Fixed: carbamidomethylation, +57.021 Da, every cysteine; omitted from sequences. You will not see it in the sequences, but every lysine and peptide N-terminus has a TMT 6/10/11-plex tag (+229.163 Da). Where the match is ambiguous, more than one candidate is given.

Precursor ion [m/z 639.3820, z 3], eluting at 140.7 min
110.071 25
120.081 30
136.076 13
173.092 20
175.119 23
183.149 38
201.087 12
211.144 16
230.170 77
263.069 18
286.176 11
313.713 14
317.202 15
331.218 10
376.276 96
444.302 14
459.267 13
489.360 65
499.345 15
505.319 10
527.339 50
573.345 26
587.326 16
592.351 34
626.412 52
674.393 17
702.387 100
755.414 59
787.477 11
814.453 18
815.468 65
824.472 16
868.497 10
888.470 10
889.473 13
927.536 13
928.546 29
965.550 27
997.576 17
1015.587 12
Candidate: TIEEIISFQHLK, almost certain, 99%
Modified residues: only the fixed ones
Precursor mass error: +3.0 ppm
Cleavages seen: 9 of 11
Order not fixed by the main ion series: I6-S7, F8-Q9
Annotation:
| m/z | ion |
|---|---|
| 110.071 | imm(H) |
| 120.081 | imm(F) |
| 230.170 | intact tag |
| 313.713 | y3++ |
| 331.218 | b1 |
| 376.276 | y1 |
| 444.302 | b2 |
| 489.360 | y2 |
| 573.345 | b3 |
| 626.412 | y3 |
| 674.393 | a4 |
| 702.387 | b4 |
| 787.477 | a5 |
| 815.468 | b5 |
| 997.576 | b7-H2O |
| 1015.587 | b7 |
Apparently also in the isolation window: SPLVM[+15.9949]DVLNIQGVQR, charge 3, m/z 638.69; its peaks: y1 175.119, y4 459.267, b3 527.339, y5 587.326, y7 814.453, b6 888.470, y8 927.536

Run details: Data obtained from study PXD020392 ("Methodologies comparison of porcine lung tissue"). Source species: Sus scrofa domesticus. Lung proteins extracted by boiling in SDS/NP-40 lysis buffer, BCA and in-gel quantitation, TMT 11-plex labelling, peptide fractionation, Orbitrap LC-MS with MS2, SPS-MS3 or RTS-MS3 acquisition. The proteins were cleaved with trypsin. Fragmentation was carried out by HCD, with Orbitrap Fusion Lumos as the instrument.